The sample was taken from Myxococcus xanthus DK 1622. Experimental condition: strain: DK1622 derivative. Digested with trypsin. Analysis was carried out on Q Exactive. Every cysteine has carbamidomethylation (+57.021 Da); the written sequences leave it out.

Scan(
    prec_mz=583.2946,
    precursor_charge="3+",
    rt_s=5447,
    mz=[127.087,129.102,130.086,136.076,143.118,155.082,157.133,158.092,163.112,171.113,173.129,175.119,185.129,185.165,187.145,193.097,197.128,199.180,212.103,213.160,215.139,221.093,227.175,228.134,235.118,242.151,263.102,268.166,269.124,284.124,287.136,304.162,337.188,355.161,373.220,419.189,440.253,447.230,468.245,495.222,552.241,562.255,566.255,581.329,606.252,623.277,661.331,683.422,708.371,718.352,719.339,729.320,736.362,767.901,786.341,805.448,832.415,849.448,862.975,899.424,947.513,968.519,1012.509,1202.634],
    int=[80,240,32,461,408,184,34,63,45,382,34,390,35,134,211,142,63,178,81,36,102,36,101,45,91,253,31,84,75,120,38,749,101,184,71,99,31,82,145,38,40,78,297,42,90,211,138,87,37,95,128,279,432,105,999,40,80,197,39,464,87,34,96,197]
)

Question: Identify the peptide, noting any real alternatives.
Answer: GPNPGEAIIIGYFDER, 99%

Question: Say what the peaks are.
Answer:
ion	m/z
y_1 +R	175.119
y_2 +E	304.162
y_3 +D	419.189
y_4 +F	566.255
y_5 +Y	729.320
y_6 +G	786.341
y_7 +I	899.424
y_8 +I	1012.509
b_2 +GP	155.082
b_3 +N	269.124
b_6 +PGE	552.241
b_7 +A	623.277
b_8 +I	736.362
b_9 +I	849.448
y_1-NH3	158.092
y_2-NH3	287.136
b_7-NH3	606.252
b_8-H2O	718.352
b_8-NH3	719.339
b_9-NH3	832.415
a_2	127.087
a_8	708.371
internal IG-CO	143.118
internal AI-CO	157.133
internal IG	171.113
internal AI	185.129
internal GY-CO	193.097
internal II-CO	199.180
internal PN	212.103
internal GY	221.093
internal II	227.175
internal FD	263.102
internal PGE	284.124
internal PGEA	355.161
internal PGEAI	468.245
internal PNPGE	495.222
internal PGEAII	581.329
Imm-Y	136.076

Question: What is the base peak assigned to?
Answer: At m/z 786.341 the ion is y_6, which denotes the last 6 residues (GYFDER), charge 1+.

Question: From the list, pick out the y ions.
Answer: y1, y2, y3, y4, y5, y6, y7 and y8.

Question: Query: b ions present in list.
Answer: b2, b3, b6, b7, b8 and b9.